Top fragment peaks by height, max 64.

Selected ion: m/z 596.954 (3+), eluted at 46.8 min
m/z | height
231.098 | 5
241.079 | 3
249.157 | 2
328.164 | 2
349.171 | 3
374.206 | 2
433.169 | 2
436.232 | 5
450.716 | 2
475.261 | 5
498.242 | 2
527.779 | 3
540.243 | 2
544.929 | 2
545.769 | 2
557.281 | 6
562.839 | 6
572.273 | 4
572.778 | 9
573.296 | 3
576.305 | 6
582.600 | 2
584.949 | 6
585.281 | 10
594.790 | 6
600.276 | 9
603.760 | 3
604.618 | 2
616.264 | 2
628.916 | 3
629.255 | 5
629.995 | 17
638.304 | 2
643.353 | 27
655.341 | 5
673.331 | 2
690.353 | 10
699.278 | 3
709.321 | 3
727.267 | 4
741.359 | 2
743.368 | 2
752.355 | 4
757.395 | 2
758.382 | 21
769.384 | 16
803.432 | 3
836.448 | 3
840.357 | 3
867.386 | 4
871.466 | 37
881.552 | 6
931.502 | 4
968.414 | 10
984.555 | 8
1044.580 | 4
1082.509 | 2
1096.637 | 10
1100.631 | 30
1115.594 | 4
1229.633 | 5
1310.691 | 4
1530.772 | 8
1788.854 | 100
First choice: EEGYEHIQLNTNSVR
Conf.: 90%
Other candidates: n/a
Modifications: none; Monoisotopic mass: 1787.8438 Da; Intensity explained: 35%; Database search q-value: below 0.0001; Protein's organism: Cuniculiplasma divulgatum; Observed mass: 1787.840 Da; Order taken from the database: G3-Y4, E5-H6, N12-R15
Peak annotations: 231.098 -> a2, 241.079 -> b2-H2O, 475.261 -> y4, 576.305 -> y5, 673.331 -> y6-NH3, 690.353 -> y6, 727.267 -> b6-H2O, 803.432 -> y7, 840.357 -> b7-H2O, 931.502 -> y8, 968.414 -> b8-H2O, 1044.580 -> y9, 1310.691 -> y11, 1530.772 -> y13, 1788.854 -> parent

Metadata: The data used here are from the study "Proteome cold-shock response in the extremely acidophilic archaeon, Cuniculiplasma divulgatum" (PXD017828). Sampled organism(s): Cuniculiplasma divulgatum. Digested with trypsin.